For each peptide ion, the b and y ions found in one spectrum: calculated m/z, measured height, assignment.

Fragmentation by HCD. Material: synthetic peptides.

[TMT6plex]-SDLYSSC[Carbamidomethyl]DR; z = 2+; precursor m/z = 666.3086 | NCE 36
[
Ion at 175.119, int. 100 y1
Ion at 317.202, int. 9 b1
Ion at 432.229, int. 52 b2
Ion at 545.313, int. 28 b3
Ion at 624.241, int. 9 y5
Ion at 708.377, int. 31 b4
Ion at 787.304, int. 8 y6
Ion at 795.409, int. 19 b5
Ion at 882.441, int. 7 b6
Ion at 900.388, int. 51 y7
Ion at 1015.415, int. 9 y8
Ion at 1042.471, int. 7 b7
Ion at 1157.498, int. 44 b8
]

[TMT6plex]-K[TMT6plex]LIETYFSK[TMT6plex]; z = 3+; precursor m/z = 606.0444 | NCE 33
[
Ion at 294.218, int. 14 b1 2+
Ion at 305.692, int. 2 y3 2+
Ion at 350.760, int. 42 b2 2+
Ion at 376.276, int. 23 y1
Ion at 387.223, int. 2 y4 2+
Ion at 407.302, int. 79 b3 2+
Ion at 463.308, int. 62 y2
Ion at 471.823, int. 100 b4 2+
Ion at 522.347, int. 82 b5 2+
Ion at 603.879, int. 100 b6 2+
Ion at 610.376, int. 84 y3
Ion at 677.413, int. 38 b7 2+
Ion at 700.512, int. 5 b2
Ion at 720.929, int. 9 b8 2+
Ion at 773.440, int. 31 y4
Ion at 813.596, int. 4 b3
Ion at 874.487, int. 36 y5
Ion at 942.639, int. 4 b4
Ion at 1003.530, int. 28 y6
Ion at 1043.687, int. 4 b5
Ion at 1116.614, int. 6 y7
Ion at 1206.750, int. 3 b6
Ion at 1229.698, int. 4 y8
]

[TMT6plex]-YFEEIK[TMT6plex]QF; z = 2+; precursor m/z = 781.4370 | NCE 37
[
Ion at 294.145, int. 2 y2
Ion at 393.234, int. 79 b1
Ion at 540.302, int. 30 b2
Ion at 634.868, int. 41 b6 2+
Ion at 651.403, int. 60 y3
Ion at 669.345, int. 49 b3
Ion at 698.897, int. 21 b7 2+
Ion at 764.487, int. 28 y4
Ion at 798.387, int. 100 b4
Ion at 893.529, int. 21 y5
Ion at 911.471, int. 42 b5
Ion at 1022.572, int. 17 y6
Ion at 1169.640, int. 29 y7
]

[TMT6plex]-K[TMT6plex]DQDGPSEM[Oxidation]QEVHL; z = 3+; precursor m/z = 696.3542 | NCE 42
[
Ion at 269.161, int. 92 y2
Ion at 294.218, int. 3 b1 2+
Ion at 351.731, int. 53 b2 2+
Ion at 368.229, int. 7 y3
Ion at 415.760, int. 8 b3 2+
Ion at 473.274, int. 100 b4 2+
Ion at 501.785, int. 35 b5 2+
Ion at 550.311, int. 9 b6 2+
Ion at 587.428, int. 6 b1
Ion at 593.827, int. 25 b7 2+
Ion at 658.348, int. 65 b8 2+
Ion at 702.455, int. 15 b2
Ion at 731.866, int. 8 b9 2+
Ion at 795.895, int. 3 b10 2+
Ion at 830.514, int. 2 b3
Ion at 860.417, int. 2 b11 2+
Ion at 945.541, int. 16 b4
Ion at 1002.562, int. 3 b5
Ion at 1315.689, int. 2 b8
]

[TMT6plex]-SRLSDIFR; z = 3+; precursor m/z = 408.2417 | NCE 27
[
Ion at 175.119, int. 21 y1
Ion at 218.139, int. 1 y3 2+
Ion at 237.155, int. 14 b2 2+
Ion at 317.202, int. 2 b1
Ion at 322.187, int. 13 y2
Ion at 337.213, int. 1 b4 2+
Ion at 394.727, int. 100 b5 2+
Ion at 435.271, int. 44 y3
Ion at 451.269, int. 24 b6 2+
Ion at 524.803, int. 33 b7 2+
Ion at 550.298, int. 14 y4
Ion at 637.330, int. 15 y5
Ion at 750.414, int. 6 y6
Ion at 788.446, int. 1 b5
Ion at 901.530, int. 2 b6
]

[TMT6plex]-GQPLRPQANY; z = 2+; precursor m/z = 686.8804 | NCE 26
[
Ion at 287.192, int. 13 b1
Ion at 296.124, int. 14 y2
Ion at 391.248, int. 19 b5 2+
Ion at 415.250, int. 66 b2
Ion at 503.803, int. 7 b7 2+
Ion at 539.322, int. 18 b8 2+
Ion at 592.273, int. 43 y5
Ion at 596.343, int. 67 b9 2+
Ion at 625.387, int. 12 b4
Ion at 748.374, int. 9 y6
Ion at 781.488, int. 41 b5
Ion at 958.510, int. 100 y8
Ion at 1006.600, int. 6 b7
Ion at 1086.569, int. 10 y9
]

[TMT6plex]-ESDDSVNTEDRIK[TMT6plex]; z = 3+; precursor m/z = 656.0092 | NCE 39
[
Ion at 323.234, int. 29 y3 2+
Ion at 359.213, int. 29 b1
Ion at 376.276, int. 55 y1
Ion at 380.748, int. 11 y4 2+
Ion at 445.269, int. 2 y5 2+
Ion at 446.245, int. 8 b2
Ion at 489.360, int. 35 y2
Ion at 495.793, int. 2 y6 2+
Ion at 561.272, int. 39 b3
Ion at 602.348, int. 5 y8 2+
Ion at 645.461, int. 8 y3
Ion at 645.864, int. 7 y9 2+
Ion at 676.299, int. 100 b4
Ion at 703.378, int. 4 y10 2+
Ion at 760.488, int. 4 y4
Ion at 763.331, int. 53 b5
Ion at 862.399, int. 14 b6
Ion at 976.442, int. 11 b7
Ion at 990.578, int. 3 y6
Ion at 1104.621, int. 6 y7
Ion at 1203.689, int. 3 y8
Ion at 1321.559, int. 6 b10
]

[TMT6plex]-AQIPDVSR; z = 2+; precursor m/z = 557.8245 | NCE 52
[
Ion at 175.119, int. 91 y1
Ion at 262.151, int. 16 y2
Ion at 301.207, int. 80 b1
Ion at 361.219, int. 57 y3
Ion at 429.266, int. 100 b2
Ion at 476.246, int. 2 y4
Ion at 542.350, int. 16 b3
Ion at 573.299, int. 8 y5
Ion at 754.430, int. 9 b5
]

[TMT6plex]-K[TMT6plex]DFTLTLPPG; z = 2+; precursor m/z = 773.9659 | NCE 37
[
Ion at 173.092, int. 66 y2
Ion at 270.145, int. 100 y3
Ion at 532.331, int. 30 b5 2+
Ion at 582.855, int. 37 b6 2+
Ion at 587.428, int. 7 b1
Ion at 639.397, int. 6 b7 2+
Ion at 702.455, int. 14 b2
Ion at 849.523, int. 4 b3
Ion at 950.571, int. 8 b4
Ion at 1063.655, int. 11 b5
Ion at 1164.703, int. 13 b6
Ion at 1277.787, int. 3 b7
]

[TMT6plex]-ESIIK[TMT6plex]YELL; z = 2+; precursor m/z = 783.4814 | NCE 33
[
Ion at 245.186, int. 2 y2
Ion at 359.213, int. 17 b1
Ion at 446.245, int. 10 b2
Ion at 515.339, int. 25 b5 2+
Ion at 559.329, int. 13 b3
Ion at 596.871, int. 20 b6 2+
Ion at 661.392, int. 100 b7 2+
Ion at 672.413, int. 12 b4
Ion at 717.934, int. 66 b8 2+
Ion at 894.550, int. 9 y5
Ion at 1007.634, int. 7 y6
Ion at 1029.671, int. 2 b5
Ion at 1120.718, int. 3 y7
Ion at 1207.750, int. 8 y8
]

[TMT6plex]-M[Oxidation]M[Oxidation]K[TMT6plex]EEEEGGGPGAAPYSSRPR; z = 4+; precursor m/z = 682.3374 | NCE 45
[
Ion at 175.119, int. 29 y1
Ion at 258.156, int. 7 y4 2+
Ion at 272.172, int. 56 y2
Ion at 301.672, int. 8 y5 2+
Ion at 377.206, int. 7 b1
Ion at 383.204, int. 7 y6 2+
Ion at 428.273, int. 8 y3
Ion at 431.730, int. 100 y7 2+
Ion at 441.253, int. 6 b3 2+
Ion at 467.249, int. 29 y8 2+
Ion at 502.767, int. 6 y9 2+
Ion at 505.774, int. 7 b4 2+
Ion at 515.305, int. 12 y4
Ion at 531.278, int. 6 y10 2+
Ion at 570.296, int. 9 b5 2+
Ion at 579.804, int. 20 y11 2+
Ion at 602.337, int. 30 y5
Ion at 608.315, int. 12 y12 2+
Ion at 634.817, int. 9 b6 2+
Ion at 636.826, int. 6 y13 2+
Ion at 665.337, int. 26 y14 2+
Ion at 727.849, int. 2 b8 2+
Ion at 729.858, int. 16 y15 2+
Ion at 735.036, int. 3 y19 3+
Ion at 756.360, int. 8 b9 2+
Ion at 765.400, int. 29 y6
Ion at 784.870, int. 36 b10 2+
Ion at 794.379, int. 9 y16 2+
Ion at 851.410, int. 6 b20 3+
Ion at 858.900, int. 6 y17 2+
Ion at 861.908, int. 5 b12 2+
Ion at 862.453, int. 93 y7
Ion at 923.422, int. 5 y18 2+
Ion at 933.490, int. 20 y8
Ion at 1004.527, int. 7 y9
Ion at 1061.549, int. 9 y10
Ion at 1106.519, int. 2 b17 2+
Ion at 1158.601, int. 7 y11
Ion at 1215.623, int. 2 y12
Ion at 1272.644, int. 3 y13
Ion at 1329.666, int. 5 y14
]